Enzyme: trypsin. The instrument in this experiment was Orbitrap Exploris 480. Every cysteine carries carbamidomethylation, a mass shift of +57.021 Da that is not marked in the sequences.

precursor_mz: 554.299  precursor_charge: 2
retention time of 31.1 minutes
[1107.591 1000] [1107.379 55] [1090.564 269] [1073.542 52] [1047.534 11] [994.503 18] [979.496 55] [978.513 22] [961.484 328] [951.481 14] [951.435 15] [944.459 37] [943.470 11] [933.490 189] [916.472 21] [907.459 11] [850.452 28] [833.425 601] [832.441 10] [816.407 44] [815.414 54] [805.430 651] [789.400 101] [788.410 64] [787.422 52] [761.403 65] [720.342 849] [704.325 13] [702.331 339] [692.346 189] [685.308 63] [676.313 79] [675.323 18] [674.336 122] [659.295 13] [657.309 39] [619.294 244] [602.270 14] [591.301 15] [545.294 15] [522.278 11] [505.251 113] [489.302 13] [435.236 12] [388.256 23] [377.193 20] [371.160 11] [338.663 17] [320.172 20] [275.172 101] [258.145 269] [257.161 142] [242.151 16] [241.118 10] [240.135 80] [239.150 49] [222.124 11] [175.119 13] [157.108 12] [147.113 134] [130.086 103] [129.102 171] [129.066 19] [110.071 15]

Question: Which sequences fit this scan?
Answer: RYGQNTIQK
Confidence in the match: confident

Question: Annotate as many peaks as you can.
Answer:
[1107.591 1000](prec) [1107.379 55](unknown) [1090.564 269](unknown) [1073.542 52](unknown) [1047.534 11](unknown) [994.503 18](unknown) [979.496 55](unknown) [978.513 22](unknown) [961.484 328](b8) [951.481 14](y8) [951.435 15](unknown) [944.459 37](b8-NH3) [943.470 11](b8-H2O) [933.490 189](a8) [916.472 21](unknown) [907.459 11](unknown) [850.452 28](unknown) [833.425 601](b7) [832.441 10](unknown) [816.407 44](unknown) [815.414 54](b7-H2O) [805.430 651](a7) [789.400 101](unknown) [788.410 64](unknown) [787.422 52](unknown) [761.403 65](unknown) [720.342 849](b6) [704.325 13](unknown) [702.331 339](b6-H2O) [692.346 189](a6) [685.308 63](unknown) [676.313 79](unknown) [675.323 18](unknown) [674.336 122](unknown) [659.295 13](unknown) [657.309 39](unknown) [619.294 244](b5) [602.270 14](b5-NH3) [591.301 15](a5) [545.294 15](prec-H2O++) [522.278 11](unknown) [505.251 113](b4) [489.302 13](y4) [435.236 12](unknown) [388.256 23](y3) [377.193 20](b3) [371.160 11](unknown) [338.663 17](unknown) [320.172 20](b2) [275.172 101](y2) [258.145 269](y2-NH3) [257.161 142](y2-H2O) [242.151 16](internal IQ) [241.118 10](unknown) [240.135 80](unknown) [239.150 49](unknown) [222.124 11](unknown) [175.119 13](unknown) [157.108 12](unknown) [147.113 134](y1) [130.086 103](y1-NH3) [129.102 171](y1-H2O) [129.066 19](unknown) [110.071 15](unknown)

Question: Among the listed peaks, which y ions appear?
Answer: y1, y2, y3, y4 and y8.

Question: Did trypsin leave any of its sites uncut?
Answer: 1; cleavage was missed after R1.

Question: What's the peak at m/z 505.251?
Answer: The ion b4 accounts for m/z 505.251: the first 4 residues (RYGQ), charge 1+.